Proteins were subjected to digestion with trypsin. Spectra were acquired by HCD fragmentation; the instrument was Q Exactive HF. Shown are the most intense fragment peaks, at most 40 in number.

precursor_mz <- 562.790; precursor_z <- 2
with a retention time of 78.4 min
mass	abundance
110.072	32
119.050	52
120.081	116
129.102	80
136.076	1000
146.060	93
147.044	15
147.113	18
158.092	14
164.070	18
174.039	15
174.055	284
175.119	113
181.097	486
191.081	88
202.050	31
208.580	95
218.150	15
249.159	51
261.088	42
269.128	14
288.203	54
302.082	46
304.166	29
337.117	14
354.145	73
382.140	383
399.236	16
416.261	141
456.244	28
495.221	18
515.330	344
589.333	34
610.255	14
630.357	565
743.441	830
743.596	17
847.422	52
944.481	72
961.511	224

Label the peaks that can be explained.
136.08,imm(Y)
158.09,y1-NH3
175.12,y1
288.20,y2
354.15,a2
382.14,b2
399.24,y3-NH3
416.26,y3
456.24,internal IDVQ
495.22,b3
515.33,y4
610.26,b4
630.36,y5
743.44,y6
944.48,y7-NH3
961.51,y7

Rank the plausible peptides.
YW(diox)IDVQLR
Probability correct: 0.90

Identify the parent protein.
Pre-mRNA-processing-splicing factor 8A (PRP8A, Q9SSD2), residues 1684 to 1691 (other genes whose proteins hold it: 7).

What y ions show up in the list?
y1, y2, y3, y4, y5, y6 and y7.

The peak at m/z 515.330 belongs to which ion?
m/z 515.330 represents y4, namely the last 4 residues (VQLR), charge 1+.